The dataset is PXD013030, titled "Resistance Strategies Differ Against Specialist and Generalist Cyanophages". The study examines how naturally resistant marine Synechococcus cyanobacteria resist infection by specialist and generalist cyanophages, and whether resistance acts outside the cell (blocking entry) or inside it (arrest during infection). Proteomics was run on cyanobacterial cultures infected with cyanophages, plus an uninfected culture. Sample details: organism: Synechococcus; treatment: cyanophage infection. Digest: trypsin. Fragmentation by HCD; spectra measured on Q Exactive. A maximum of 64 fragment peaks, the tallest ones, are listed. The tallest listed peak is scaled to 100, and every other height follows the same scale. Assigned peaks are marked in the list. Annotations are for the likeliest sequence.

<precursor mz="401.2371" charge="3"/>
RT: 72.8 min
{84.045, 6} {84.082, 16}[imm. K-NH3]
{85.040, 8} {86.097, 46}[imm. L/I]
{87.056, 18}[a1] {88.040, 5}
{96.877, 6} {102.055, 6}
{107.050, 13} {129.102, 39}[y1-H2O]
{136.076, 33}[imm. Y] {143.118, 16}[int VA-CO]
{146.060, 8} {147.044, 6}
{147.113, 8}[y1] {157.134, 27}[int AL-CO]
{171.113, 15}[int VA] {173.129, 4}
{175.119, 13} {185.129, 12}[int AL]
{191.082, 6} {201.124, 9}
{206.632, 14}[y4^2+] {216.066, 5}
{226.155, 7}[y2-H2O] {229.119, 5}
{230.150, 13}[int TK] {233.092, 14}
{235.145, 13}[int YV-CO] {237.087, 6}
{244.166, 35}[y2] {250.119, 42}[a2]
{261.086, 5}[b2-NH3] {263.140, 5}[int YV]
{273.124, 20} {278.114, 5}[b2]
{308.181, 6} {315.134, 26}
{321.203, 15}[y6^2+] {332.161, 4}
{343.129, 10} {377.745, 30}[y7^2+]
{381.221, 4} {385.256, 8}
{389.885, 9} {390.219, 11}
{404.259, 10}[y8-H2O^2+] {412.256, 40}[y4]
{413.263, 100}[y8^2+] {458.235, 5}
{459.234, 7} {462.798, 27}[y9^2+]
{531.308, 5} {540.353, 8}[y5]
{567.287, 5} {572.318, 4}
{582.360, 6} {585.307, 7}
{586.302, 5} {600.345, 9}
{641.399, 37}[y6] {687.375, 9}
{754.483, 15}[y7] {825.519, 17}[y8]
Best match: NYVALTKPAPK
P(correct): 99%
Competing matches: none found
PTMs: none
Chemical formula: C56H92N14O15
Monoisotopic mass: 1200.6867 Da
Share of listed intensity explained: 71%
Bond coverage: 8 of 10
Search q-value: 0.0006
Measured neutral mass: 1200.689 Da
Residues whose order the peaks leave open: N1-Y2, P8-A9